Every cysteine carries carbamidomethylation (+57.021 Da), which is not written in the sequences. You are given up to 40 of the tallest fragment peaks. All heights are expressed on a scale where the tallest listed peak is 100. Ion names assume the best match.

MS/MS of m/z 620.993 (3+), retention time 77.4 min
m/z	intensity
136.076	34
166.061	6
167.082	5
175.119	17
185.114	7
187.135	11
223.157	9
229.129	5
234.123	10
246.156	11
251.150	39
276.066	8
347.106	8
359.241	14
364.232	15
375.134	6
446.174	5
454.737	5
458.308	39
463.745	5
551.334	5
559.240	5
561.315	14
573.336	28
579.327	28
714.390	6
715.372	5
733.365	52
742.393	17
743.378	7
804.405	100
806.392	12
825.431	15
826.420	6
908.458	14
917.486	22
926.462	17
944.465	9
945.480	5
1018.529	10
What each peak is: y1 +R 175.119; y2 +A 246.156; y3 +L 359.241; y4 +V 458.308; y5 +D 573.336; y6 +C 733.365; y7 +A 804.405; y8 +I 917.486; y9 +T 1018.529; b2 +LH 251.150; b3 +I 364.232; b6 +GSA 579.327; b7 +Y 742.393; y2-NH3 229.129; b6-H2O 561.315; b8-H2O 825.431; b9-H2O 926.462; b9-H2O^2 463.745; a2 223.157; a6 551.334; a7 714.390; internal CD 276.066; internal CDV 375.134; internal ACDV 446.174; imm. Y 136.076
Ranking:
1. LHIGSAYTTIACDVLAR: 99%
PTMs: only the fixed ones; Chemical formula: C81H133N23O25S; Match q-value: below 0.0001; Residues whose order the peaks leave open: L1-H2, G4-A6

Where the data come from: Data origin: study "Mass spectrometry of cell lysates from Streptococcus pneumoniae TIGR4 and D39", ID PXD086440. Species in the dataset: Streptococcus pneumoniae TIGR4 and Streptococcus pneumoniae D39. Experimental condition: strain: TIGR4; genotype: wild type; material: cell lysate; extract: size-exclusion fractions 4-5, >10 kDa, SDS-PAGE band. Peptides were generated by digestion with trypsin. Note that the instrument was Q Exactive HF.